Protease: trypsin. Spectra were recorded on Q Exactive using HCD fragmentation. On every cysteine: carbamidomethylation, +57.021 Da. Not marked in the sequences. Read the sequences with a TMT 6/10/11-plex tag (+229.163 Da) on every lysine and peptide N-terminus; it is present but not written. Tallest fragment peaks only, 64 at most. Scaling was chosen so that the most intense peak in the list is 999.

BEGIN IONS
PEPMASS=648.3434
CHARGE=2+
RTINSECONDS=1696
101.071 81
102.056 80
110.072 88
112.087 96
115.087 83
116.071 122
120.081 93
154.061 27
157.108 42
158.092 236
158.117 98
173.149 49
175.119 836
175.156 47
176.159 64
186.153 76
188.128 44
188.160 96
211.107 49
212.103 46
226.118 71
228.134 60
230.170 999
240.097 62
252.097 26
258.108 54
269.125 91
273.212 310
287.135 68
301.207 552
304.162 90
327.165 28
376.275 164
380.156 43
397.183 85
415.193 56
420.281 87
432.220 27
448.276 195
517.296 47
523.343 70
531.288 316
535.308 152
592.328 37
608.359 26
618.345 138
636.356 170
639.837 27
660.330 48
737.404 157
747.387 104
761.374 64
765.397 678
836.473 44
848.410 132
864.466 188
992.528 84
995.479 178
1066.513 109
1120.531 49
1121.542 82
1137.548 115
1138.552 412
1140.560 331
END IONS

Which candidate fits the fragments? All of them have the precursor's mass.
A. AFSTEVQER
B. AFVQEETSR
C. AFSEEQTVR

A = AFSTEVQER. Looking at matched b and y ions, we get 15 for A, 5 for B and 7 for C.

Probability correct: 0.99
Fragment assignments: imm Q = 101.071, imm E = 102.056, imm R-NH3 = 112.087, imm F = 120.081, y1-H2O = 157.108, y1-NH3 = 158.092, y1 = 175.119, int(VQ) = 228.134, tag ion = 230.170, int(QE-H2O) = 240.097, int(QE) = 258.108, a1 = 273.212, y2-NH3 = 287.135, b1 = 301.207, y2 = 304.162, y3-NH3 = 415.193, a2 = 420.281, y3 = 432.220, b2 = 448.276, b3-H2O = 517.296, y4 = 531.288, b3 = 535.308, a4 = 608.359, b4-H2O = 618.345, b4 = 636.356, y5 = 660.330, a5 = 737.404, b5-H2O = 747.387, y6 = 761.374, b5 = 765.397, a6 = 836.473, y7 = 848.410, b6 = 864.466, b7 = 992.528, y8 = 995.479